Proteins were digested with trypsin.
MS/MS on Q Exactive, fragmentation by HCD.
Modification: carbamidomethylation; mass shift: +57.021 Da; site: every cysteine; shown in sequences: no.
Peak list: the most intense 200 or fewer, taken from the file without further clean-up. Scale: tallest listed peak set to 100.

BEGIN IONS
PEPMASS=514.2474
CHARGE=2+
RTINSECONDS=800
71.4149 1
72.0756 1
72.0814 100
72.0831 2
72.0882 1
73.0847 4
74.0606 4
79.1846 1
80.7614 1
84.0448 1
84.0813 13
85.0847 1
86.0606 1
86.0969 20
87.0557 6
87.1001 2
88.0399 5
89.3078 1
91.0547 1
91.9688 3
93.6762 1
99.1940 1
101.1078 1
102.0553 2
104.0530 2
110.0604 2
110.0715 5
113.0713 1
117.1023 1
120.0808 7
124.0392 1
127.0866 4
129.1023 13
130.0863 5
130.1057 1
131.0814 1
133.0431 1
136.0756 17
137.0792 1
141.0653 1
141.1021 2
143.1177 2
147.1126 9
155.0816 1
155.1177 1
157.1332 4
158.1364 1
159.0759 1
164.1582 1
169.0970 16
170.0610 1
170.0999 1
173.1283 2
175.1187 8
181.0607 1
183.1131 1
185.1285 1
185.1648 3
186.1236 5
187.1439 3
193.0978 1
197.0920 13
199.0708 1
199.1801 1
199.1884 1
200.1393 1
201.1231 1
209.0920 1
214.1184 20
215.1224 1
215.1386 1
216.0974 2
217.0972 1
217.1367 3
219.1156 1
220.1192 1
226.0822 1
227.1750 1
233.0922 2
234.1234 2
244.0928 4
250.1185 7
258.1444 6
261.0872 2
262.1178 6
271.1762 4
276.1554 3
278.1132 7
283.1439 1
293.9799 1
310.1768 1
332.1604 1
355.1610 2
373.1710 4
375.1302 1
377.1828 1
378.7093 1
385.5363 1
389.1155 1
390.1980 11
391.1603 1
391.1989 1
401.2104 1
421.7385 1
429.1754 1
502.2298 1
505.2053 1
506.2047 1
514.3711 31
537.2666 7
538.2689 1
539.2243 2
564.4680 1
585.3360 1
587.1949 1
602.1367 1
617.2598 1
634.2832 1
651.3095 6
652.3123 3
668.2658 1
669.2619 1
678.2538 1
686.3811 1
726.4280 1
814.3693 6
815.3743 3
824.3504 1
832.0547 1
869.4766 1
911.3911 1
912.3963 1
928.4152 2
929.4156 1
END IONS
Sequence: VNYNFNEK
Probability: 0.99
Competing matches: none
Molecular formula: C46H66N12O15
Precursor error: +3.1 ppm
Intensity explained: 63%
What each peak is:
y1+: 147.11
y2+: 276.16
y3+: 390.20
y4+: 537.27
y5+: 651.31
y6+: 814.37
y7+: 928.42
b2+: 214.12
b3+: 377.18
y1-H2O+: 129.10
y1-NH3+: 130.09
y2-H2O+: 258.14
y3-NH3+: 373.17
y5-NH3+: 634.28
y7-NH3+: 911.39
b2-NH3+: 197.09
a2+: 186.12
int NE-CO: 216.10
int NE-H2O: 226.08
int NF-CO: 234.12
int NE: 244.09
int NY-CO: 250.12
int NF: 262.12
int NY: 278.11
int FNE: 391.16
int NFNE: 505.21
int NYNF: 539.22
immonium V: 72.08
immonium E-H2O: 84.04
immonium K-NH3: 84.08
immonium N: 87.06
immonium K: 101.11
immonium E: 102.06
immonium F: 120.08
immonium Y: 136.08
immonium V iso1: 73.08
immonium K-NH3 iso1: 85.08
y1-H2O+ iso1: 130.11
immonium Y iso1: 137.08
b2+ iso1: 215.12
y3+ iso1: 391.20
y4+ iso1: 538.27
y5+ iso1: 652.31
y6+ iso1: 815.37
y7-NH3+ iso1: 912.40
y7+ iso1: 929.42